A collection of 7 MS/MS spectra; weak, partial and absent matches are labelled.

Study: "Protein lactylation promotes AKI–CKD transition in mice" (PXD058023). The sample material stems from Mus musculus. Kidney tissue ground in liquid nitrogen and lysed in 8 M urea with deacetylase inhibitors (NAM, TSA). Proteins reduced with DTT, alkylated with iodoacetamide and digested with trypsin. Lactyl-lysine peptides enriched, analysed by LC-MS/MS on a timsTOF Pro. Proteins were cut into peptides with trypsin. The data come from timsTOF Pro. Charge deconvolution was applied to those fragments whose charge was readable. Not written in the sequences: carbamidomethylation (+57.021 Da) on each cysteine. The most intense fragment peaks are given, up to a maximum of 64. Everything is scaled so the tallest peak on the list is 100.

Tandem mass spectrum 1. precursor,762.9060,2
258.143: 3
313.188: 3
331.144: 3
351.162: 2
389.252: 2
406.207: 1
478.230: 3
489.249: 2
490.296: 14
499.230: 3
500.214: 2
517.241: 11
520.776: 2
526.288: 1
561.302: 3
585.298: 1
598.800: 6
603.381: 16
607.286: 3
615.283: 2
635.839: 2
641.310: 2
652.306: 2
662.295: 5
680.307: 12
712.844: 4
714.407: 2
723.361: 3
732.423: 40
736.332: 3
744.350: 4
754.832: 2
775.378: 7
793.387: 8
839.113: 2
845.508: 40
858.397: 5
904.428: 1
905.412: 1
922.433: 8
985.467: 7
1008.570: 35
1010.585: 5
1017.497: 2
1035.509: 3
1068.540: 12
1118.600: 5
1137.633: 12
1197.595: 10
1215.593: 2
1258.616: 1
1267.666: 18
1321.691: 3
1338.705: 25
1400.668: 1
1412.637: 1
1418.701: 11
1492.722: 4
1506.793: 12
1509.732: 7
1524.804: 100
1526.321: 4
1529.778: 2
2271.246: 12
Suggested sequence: SVAMQYLELTK[+86.0368]R
Probability correct: 90%
Modifications: hydroxyisobutyrylation on K11 | Theoretical neutral mass: 1523.8018 Da | Intensity explained: 69% | Organism: Mus musculus
What each peak is: 1524.80 prec, 732.42 y5, 845.51 y6, 1008.57 y7, 1338.71 y10, 1267.67 y9, 603.38 y4, 490.30 y3, 680.31 b6, 517.24 b5, 922.43 b8, 793.39 b7, 775.38 b7-H2O, 662.30 b6-H2O, 258.14 b3, 499.23 b5-H2O, 1035.51 b9, 331.14 int AMQ, 1321.69 y10-NH3, 389.25 y2, 714.41 y5-H2O, 1017.50 b9-H2O, 652.31 a6, 489.25 a5, 500.21 b5-NH3, 905.41 b8-NH3, 904.43 b8-H2O

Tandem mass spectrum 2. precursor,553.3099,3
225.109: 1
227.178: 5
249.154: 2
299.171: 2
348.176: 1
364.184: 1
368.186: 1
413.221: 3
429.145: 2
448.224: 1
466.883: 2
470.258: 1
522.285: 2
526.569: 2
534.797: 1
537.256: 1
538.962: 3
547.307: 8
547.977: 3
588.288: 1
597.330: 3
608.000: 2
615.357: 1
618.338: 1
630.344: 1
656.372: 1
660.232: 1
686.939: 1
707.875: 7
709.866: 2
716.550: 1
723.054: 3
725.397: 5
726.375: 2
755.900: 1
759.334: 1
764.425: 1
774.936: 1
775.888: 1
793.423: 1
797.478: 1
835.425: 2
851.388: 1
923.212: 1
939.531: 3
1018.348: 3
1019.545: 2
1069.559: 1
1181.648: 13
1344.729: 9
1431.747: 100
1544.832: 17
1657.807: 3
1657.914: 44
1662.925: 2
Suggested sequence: LLSYLEK[+86.0368]QALEHK
Probability correct: 90%
Modifications: hydroxyisobutyrylation on K7 | Theoretical neutral mass: 1656.9087 Da | Intensity explained: 78% | Organism: Mus musculus
What each peak is: 1431.75 y11, 1657.91 prec, 1544.83 y12, 1181.65 y9, 1344.73 y10, 547.31 prec-H2O+++, 707.88 y11-NH3++, 227.18 b2, 725.40 y6, 413.22 y3, 939.53 y7, 597.33 y5, 522.29 b8-H2O++, 299.17 y5++, 470.26 y7++, 534.80 y8++

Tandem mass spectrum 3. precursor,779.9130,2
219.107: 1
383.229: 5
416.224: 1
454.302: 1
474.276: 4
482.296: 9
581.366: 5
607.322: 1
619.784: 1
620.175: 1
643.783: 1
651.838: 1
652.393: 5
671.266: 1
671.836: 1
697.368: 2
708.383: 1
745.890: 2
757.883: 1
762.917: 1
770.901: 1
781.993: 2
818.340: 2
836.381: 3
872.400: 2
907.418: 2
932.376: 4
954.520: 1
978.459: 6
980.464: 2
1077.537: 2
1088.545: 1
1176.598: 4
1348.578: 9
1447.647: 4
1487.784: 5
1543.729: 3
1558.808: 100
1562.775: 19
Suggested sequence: APK[+86.0368]VVAACAMPVMK
Probability correct: 90%
Modifications: hydroxyisobutyrylation on K3 | Theoretical neutral mass: 1557.8081 Da | Intensity explained: 25% | Organism: Mus musculus
What each peak is: 482.30 b4, 978.46 y9, 383.23 b3, 581.37 b5, 652.39 b6, 1487.78 y13, 1176.60 y11, 474.28 y4, 836.38 y7, 907.42 y8, 1077.54 y10, 954.52 b9, 770.90 prec-H2O++, 454.30 a4

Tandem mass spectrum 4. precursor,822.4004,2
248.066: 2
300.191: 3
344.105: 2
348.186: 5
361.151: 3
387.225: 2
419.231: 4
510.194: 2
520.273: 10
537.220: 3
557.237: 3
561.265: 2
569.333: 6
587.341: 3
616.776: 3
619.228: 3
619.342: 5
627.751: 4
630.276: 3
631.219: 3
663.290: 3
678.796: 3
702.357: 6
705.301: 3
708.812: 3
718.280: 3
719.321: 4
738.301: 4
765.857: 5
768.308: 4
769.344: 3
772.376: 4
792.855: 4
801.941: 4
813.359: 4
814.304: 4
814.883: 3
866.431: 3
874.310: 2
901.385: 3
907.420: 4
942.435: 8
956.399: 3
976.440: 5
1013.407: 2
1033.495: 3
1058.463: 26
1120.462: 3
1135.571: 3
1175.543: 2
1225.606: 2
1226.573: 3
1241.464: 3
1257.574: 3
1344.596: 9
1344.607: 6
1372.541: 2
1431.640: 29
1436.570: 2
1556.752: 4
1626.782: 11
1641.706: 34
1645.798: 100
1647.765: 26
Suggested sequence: IVSSK[+72.0211]DYCVTANSK
Probability correct: 75%
What each peak is: 1431.64 y12, 520.27 y5, 942.44 y8, 569.33 b5-H2O, 1344.61 y11, 702.36 b6, 348.19 y3, 765.86 y13++, 619.34 y6, 587.34 b5, 1257.57 y10, 300.19 b3, 361.15 int CVT, 387.23 b4

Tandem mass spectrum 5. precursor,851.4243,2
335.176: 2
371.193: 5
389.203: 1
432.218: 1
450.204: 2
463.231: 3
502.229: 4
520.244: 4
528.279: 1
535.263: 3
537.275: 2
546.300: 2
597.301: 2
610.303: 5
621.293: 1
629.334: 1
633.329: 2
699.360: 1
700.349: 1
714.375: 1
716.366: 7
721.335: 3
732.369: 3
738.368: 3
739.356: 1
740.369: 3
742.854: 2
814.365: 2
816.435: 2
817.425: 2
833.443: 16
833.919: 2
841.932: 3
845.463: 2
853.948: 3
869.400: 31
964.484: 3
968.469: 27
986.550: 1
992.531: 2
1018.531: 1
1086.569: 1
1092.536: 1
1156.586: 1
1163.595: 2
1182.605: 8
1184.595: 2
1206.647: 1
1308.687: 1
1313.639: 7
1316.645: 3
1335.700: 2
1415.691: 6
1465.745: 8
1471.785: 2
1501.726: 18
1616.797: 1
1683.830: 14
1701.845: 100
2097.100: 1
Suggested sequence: SISTMK[+86.0368]VMQFQGMK
Probability correct: 90%
Modifications: hydroxyisobutyrylation on K6 | Theoretical neutral mass: 1700.8300 Da | Intensity explained: 73% | Organism: Mus musculus
What each peak is: 1701.85 prec, 869.40 y7, 968.47 y8, 1501.73 y12, 833.44 b7, 1182.61 y9, 716.37 b6-H2O, 1313.64 y10, 610.30 y5, 371.19 b4-H2O, 502.23 b5-H2O, 520.24 b5, 738.37 y6, 463.23 y4, 721.34 y6-NH3, 964.48 b8, 335.18 y3, 742.85 y12-NH3++, 546.30 int TMK[+86.0368]V, 389.20 b4, 1092.54 b9

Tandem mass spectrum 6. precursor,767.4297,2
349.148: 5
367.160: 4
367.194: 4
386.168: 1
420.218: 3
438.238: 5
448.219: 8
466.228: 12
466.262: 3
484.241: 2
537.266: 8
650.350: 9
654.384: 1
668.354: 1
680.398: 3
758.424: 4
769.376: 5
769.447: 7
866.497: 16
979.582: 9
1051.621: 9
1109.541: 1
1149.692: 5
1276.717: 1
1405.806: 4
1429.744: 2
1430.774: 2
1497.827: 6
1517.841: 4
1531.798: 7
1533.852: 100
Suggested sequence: EPGTVALVSK[+86.0368]VGYK
Probability correct: 90%
Modifications: hydroxyisobutyrylation on K10 | Theoretical neutral mass: 1532.8450 Da | Intensity explained: 72% | Organism: Mus musculus
What each peak is: 1533.85 prec, 866.50 y7, 466.23 b5-H2O, 650.35 b7-H2O, 979.58 y8, 537.27 b6-H2O, 1149.69 y10, 367.16 b4-H2O, 758.42 prec-H2O++, 367.19 y3, 466.26 y4, 680.40 y5, 484.24 b5, 668.35 b7, 654.38 y12++

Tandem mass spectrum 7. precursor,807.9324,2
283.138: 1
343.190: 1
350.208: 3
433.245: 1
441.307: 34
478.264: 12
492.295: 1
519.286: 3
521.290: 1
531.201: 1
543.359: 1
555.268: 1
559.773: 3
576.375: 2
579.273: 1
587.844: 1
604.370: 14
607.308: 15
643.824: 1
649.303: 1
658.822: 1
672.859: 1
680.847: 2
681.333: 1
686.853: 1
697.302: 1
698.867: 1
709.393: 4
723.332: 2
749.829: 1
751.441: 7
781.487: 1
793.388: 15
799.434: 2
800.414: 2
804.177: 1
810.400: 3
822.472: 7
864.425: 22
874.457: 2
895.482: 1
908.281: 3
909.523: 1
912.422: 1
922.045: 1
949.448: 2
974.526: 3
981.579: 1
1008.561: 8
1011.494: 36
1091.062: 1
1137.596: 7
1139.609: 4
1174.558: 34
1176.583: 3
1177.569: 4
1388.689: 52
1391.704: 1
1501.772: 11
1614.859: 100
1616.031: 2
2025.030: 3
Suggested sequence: ILK[+86.0368]YFAWEPSFK
Probability correct: 90%
Modifications: hydroxyisobutyrylation on K3 | Theoretical neutral mass: 1613.8494 Da | Intensity explained: 82%
What each peak is: 1614.86 prec, 1388.69 y10, 1011.49 y8, 1174.56 y9, 441.31 b3, 864.43 y7, 607.31 y5, 793.39 y6, 604.37 b4, 478.26 y4, 1501.77 y11, 1008.56 b7, 1137.60 b8, 822.47 b6, 751.44 b5, 576.38 a4, 579.27 y9-NH3++